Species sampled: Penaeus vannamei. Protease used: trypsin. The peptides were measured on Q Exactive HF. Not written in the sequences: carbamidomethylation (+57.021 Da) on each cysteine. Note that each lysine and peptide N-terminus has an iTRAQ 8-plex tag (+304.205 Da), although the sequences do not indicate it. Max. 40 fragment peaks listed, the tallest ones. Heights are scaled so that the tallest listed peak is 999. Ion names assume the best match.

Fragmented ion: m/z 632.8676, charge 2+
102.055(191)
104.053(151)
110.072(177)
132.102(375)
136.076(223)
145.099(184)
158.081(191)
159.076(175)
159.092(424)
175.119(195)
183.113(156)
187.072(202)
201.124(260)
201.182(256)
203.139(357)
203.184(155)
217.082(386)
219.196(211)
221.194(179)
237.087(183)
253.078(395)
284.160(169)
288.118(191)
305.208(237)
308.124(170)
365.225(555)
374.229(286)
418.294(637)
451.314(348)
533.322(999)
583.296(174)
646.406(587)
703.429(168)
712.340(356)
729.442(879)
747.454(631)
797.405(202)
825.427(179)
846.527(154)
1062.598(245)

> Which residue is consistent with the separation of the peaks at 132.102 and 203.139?
Gap: 71.037 | Match: alanine (A) | Residue mass: 71.037

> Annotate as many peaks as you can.
533.322 is b2+, 729.442 is b4-H2O+, 418.294 is b1+, 747.454 is b4+, 646.406 is b3+, 132.102 is y1+, 203.139 is y2+, 1062.598 is b7+, 288.118 is int. TDA, 846.527 is b5+

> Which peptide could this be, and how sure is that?
IDITVTDAL
ID confidence: 0.99

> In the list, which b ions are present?
b1, b2, b3, b4, b5 and b7.

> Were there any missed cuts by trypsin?
Zero missed sites.